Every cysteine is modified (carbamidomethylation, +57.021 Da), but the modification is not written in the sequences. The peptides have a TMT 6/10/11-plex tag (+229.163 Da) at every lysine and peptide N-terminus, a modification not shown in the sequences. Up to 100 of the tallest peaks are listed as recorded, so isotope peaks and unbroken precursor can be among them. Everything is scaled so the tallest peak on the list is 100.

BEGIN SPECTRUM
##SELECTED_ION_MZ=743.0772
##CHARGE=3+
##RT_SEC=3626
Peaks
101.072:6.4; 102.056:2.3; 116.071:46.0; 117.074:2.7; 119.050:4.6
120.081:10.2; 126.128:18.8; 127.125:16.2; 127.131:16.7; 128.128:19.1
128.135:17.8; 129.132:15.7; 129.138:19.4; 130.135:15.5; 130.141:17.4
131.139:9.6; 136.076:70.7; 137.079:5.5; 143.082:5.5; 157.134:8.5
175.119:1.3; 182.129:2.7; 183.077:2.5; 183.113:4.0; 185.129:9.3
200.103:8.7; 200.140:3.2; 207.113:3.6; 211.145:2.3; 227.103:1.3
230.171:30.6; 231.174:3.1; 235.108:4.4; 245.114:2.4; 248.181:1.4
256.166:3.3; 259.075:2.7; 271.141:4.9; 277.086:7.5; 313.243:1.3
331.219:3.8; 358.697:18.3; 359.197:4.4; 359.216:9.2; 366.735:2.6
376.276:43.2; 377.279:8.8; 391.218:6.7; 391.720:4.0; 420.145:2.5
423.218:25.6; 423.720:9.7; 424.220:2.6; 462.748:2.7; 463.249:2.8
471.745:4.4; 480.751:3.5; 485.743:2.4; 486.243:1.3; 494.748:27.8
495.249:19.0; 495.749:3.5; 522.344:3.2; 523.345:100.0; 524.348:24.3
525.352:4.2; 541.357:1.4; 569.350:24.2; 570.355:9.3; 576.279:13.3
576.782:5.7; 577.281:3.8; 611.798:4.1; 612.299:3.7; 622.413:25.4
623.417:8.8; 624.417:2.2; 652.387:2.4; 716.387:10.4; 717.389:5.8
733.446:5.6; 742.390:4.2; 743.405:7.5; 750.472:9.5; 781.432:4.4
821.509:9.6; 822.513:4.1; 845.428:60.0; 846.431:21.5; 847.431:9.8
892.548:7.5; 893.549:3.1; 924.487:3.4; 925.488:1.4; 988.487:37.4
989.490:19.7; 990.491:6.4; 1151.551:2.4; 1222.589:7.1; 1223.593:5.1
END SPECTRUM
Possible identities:
* EPLM[Oxidation]EE[Methyl]YAIAAQVFK: 90%
Elemental formula: C97[13C]8H165N19[15N]2O29S
Calculated mass: 2226.2012 Da
Explained intensity: 77%
Backbone bonds with an ion: 13 of 14
Species: Mus musculus
Peak annotations:
y2: 523.345
immonium Y: 136.076
b5: 845.428
y1: 376.276
b6: 988.487
tag ion: 230.171
y3: 622.413
y2 iso1: 524.348
b3: 569.350
b5 iso1: 846.431
b6 iso1: 989.490
tag reporter: 129.138
tag reporter: 128.128
tag reporter: 126.128
tag reporter: 128.135
tag reporter: 130.141
tag reporter: 127.131
tag reporter: 127.125
tag reporter: 129.132
tag reporter: 130.135
b4: 716.387
immonium F: 120.081
b5 iso2: 847.431
y5: 821.509
tag reporter: 131.139
y4: 750.472
internal AI: 185.129
b3 iso1: 570.355
b1: 359.216
y1 iso1: 377.279
y3 iso1: 623.417
internal AQ: 200.103
internal AI-CO: 157.134
internal M[Oxidation]E: 277.086
y6: 892.548
b8: 1222.589
immonium Q: 101.072
b6 iso2: 990.491
b4 iso1: 717.389
y4-NH3: 733.446
immonium Y iso1: 137.079
internal AA: 143.082
b8 iso1: 1223.593
internal AAQ: 271.141
b5-CH4SO: 781.432
internal YA: 235.108
y2 iso2: 525.352
y5 iso1: 822.513
a1: 331.219
internal YA-CO: 207.113
b6-CH4SO: 924.487
internal AIA: 256.166
tag ion iso1: 231.174
y6 iso1: 893.549
internal M[Oxidation]E-H2O: 259.075
internal M[Oxidation]EE[Methyl]: 420.145
b7: 1151.551
b4-CH4SO: 652.387
immonium E: 102.056
internal PL: 211.145
y3 iso2: 624.417
a3: 541.357
b6-CH4SO iso1: 925.488

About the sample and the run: Source organism: Mus musculus. Conditions of this sample: strain: C57BL/6 background; material: tibialis anterior muscle; health: mixed: healthy and Duchenne muscular dystrophy models; multiplexed genotypes: wild type, mdx, mdx52 (3 mice each); fraction: IEF fraction 48. Protease for the digest: trypsin. Spectra were acquired by HCD fragmentation; the instrument was Q Exactive.